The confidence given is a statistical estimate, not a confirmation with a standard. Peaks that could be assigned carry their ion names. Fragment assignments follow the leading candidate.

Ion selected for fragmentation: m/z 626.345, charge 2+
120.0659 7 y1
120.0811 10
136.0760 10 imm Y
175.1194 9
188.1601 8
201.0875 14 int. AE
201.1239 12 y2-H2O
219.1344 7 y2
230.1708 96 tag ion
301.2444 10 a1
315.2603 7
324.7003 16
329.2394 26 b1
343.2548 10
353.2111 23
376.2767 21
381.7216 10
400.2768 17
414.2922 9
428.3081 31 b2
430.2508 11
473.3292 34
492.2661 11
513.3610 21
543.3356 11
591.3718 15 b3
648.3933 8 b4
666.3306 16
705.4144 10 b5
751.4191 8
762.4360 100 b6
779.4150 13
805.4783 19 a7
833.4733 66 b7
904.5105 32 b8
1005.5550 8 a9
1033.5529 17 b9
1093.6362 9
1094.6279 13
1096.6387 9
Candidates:
  (tmt)-VVYGGGAAEVT, probability 99%
Elemental formula: C53[13C]4H91N12[15N]O18
Calculated monoisotopic mass: 1250.6710 Da
Protein match: T-complex protein 1 subunit epsilon (CCT5, P40413)
Residues: 439-449
Species: Saccharomyces cerevisiae
Cleavage: one end was not made by the enzyme
Order taken from the database: none

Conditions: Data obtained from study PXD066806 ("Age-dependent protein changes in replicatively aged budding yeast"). Source species: Saccharomyces cerevisiae. Conditions of this sample: strain: BY4743 (diploid); material: isolated nuclei. The digest was prepared with trypsin. Instrument used: Q Exactive.